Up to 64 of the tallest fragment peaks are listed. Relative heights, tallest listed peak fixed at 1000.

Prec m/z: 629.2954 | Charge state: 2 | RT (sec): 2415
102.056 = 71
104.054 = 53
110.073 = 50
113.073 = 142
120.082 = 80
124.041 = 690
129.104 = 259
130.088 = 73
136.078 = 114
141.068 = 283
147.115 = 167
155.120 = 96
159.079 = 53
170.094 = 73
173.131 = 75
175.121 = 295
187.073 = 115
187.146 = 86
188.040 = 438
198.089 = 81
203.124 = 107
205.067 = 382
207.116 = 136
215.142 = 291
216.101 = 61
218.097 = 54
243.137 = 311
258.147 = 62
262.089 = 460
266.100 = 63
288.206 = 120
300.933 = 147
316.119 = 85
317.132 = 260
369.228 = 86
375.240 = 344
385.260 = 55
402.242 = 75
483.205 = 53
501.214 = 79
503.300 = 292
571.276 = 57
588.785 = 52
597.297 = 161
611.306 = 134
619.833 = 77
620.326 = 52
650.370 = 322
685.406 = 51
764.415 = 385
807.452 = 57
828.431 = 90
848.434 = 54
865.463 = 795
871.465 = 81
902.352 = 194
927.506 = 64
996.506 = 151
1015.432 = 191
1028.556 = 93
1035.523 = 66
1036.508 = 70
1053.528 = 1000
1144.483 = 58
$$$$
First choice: GM(ox)GMTNFQSIR
P(correct): 0.99
Other contenders: -
Modifications: oxidation on M2
Calculated monoisotopic mass: 1256.5642 Da
Error: +9.6 ppm
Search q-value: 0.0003
From protein: ABC transporter permease (CKN69_10935, A0A2R8A0P7)
Location: 114-124
Residues the ladder does not order: G1-M2
Peak assignments: 175.121 (y(1)), 288.206 (y(2)), 375.240 (y(3)), 503.300 (y(4)), 650.370 (y(5)), 764.415 (y(6)), 865.463 (y(7)), 996.506 (y(8)), 1053.528 (y(9)), 205.067 (b(2)), 262.089 (b(3)), 848.434 (y(7)-NH3), 1035.523 (y(9)-H2O), 1036.508 (y(9)-NH3), 141.068 (b(2)-CH4SO), 198.089 (b(3)-CH4SO), 597.297 (precursor-CH4SO^2+), 216.101 (int. TN), 104.054 (immonium M), 120.082 (immonium F)

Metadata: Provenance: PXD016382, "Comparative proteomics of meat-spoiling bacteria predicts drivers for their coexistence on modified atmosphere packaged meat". The sample: material: bacterial cells; medium: meat simulation medium; time: exponential growth phase. For digestion, trypsin was used. Acquired on Q Exactive HF-X with HCD.